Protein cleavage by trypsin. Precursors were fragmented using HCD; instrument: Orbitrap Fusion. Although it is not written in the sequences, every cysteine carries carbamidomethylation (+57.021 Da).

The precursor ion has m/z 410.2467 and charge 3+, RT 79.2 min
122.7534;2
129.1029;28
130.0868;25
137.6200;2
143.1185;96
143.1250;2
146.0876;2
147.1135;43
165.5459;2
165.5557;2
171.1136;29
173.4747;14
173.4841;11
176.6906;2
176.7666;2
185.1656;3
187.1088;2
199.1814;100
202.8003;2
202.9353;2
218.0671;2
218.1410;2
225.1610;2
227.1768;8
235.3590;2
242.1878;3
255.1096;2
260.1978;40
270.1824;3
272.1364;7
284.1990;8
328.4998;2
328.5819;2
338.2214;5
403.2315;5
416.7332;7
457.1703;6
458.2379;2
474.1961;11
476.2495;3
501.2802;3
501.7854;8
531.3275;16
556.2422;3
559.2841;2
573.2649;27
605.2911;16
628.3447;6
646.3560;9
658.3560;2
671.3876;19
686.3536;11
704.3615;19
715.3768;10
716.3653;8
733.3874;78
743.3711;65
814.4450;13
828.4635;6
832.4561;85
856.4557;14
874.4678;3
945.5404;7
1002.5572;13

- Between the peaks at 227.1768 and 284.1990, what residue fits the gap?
  The match is glycine (G): gap 57.0222, residue mass 57.0215.

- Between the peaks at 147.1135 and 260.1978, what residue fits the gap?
  Delta = 113.0843; match: leucine or isoleucine (L/I) (residue mass 113.0841).

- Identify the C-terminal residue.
  The residue is lysine (K).

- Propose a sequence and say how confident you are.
  LIGIVSDRDIK (confident, 99%)

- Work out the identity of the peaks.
    147.1135 y1
  260.1978 y2
  531.3275 y4
  646.3560 y5
  733.3874 y6
  832.4561 y7
  416.7332 y7^2
  945.5404 y8
  1002.5572 y9
  501.7854 y9^2
  227.1768 b2
  284.1990 b3
  129.1029 y1-H2O
  130.0868 y1-NH3
  242.1878 y2-H2O
  628.3447 y5-H2O
  715.3768 y6-H2O
  716.3653 y6-NH3
  814.4450 y7-H2O
  199.1814 a2
  143.1185 int(IG-CO)
  171.1136 int(IG)
  187.1088 int(VS)
  270.1824 int(GIV)
  272.1364 int(DR)
  458.2379 int(VSDR)
  474.1961 int(SDRD)

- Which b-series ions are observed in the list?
  b2 and b3.

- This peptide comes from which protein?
  CBS domain protein/ACT domain protein (DVU_2774, Q727T0), residues 44 to 54.

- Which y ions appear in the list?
  y1, y2, y4, y5, y6, y7, y8 and y9.

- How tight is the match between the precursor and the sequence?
  Using the theoretical m/z of 410.2468, one obtains an error of -0.3 ppm.